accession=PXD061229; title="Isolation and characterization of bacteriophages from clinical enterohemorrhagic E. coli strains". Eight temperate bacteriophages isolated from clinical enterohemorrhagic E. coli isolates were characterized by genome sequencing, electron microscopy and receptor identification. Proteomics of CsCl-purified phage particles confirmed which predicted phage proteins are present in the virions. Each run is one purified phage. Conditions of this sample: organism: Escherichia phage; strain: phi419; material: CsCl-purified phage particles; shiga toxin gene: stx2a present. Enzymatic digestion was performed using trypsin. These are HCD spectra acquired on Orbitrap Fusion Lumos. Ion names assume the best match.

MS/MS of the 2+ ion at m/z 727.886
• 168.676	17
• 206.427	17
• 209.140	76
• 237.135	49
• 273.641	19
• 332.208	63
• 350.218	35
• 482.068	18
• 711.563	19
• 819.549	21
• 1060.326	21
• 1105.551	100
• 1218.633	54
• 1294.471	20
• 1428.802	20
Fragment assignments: 1105.551 [y9], 1218.633 [y10], 237.135 [b2], 350.218 [b3], 332.208 [b3-H2O], 209.140 [a2]
First choice: HVIPYEVLEAER
Probability: 0.60
Precursor neutral mass: 1453.757 Da